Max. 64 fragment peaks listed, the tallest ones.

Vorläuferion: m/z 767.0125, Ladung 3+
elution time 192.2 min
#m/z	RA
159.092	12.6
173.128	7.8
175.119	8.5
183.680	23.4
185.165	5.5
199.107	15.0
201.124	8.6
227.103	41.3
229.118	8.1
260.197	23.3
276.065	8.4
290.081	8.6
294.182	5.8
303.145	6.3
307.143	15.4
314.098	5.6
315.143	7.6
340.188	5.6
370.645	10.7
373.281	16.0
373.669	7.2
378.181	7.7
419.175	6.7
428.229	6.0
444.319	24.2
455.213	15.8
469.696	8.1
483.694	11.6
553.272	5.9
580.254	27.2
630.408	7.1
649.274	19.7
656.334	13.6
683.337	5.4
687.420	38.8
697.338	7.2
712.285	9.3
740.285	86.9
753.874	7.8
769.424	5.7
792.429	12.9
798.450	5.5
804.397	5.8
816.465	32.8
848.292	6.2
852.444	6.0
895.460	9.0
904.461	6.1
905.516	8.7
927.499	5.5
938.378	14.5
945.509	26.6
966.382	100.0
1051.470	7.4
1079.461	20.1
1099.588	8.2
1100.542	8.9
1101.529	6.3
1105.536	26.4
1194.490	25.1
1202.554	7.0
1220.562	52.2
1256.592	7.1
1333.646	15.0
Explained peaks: 159.092: imm W, 199.107: internal PE-28, 201.124: internal ID-28, 227.103: internal PE, 229.118: internal ID, 260.197: y2, 276.065: internal DC(cam), 290.081: internal EC(cam), 303.145: b2-17, 315.143: internal GWA, 340.188: internal PEI, 370.645: b5(2+), 373.281: y3, 419.175: b6(2+), 428.229: internal GWAL, 444.319: y4, 455.213: internal PEID, 483.694: b7(2+), 553.272: y9(2+), 580.254: b4, 687.420: y6, 740.285: b5, 798.450: y7-18, 816.465: y7, 927.499: y8-18, 945.509: y8, 966.382: b7, 1051.470: a8, 1079.461: b8, 1105.536: y9, 1194.490: b9, 1202.554: y10-18, 1220.562: y10, 1333.646: y11
Best match: YRMEC(cam)PEIDC(cam)EEGWALLK - almost certain
Mods: carbamidomethylation on C5 and carbamidomethylation on C10; Molecular formula: C99H151N25O32S3; Error: +1.6 ppm; Intensity explained: 73%; Cleavages seen: 12 of 17; Protein match: Antiviral innate immune response effector IFIT1 (IFIT1, P09914); Measured neutral mass: 2298.016 Da

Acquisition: The sample originates from Homo sapiens. Digestion was done with trypsin. Note that fragmentation was by HCD.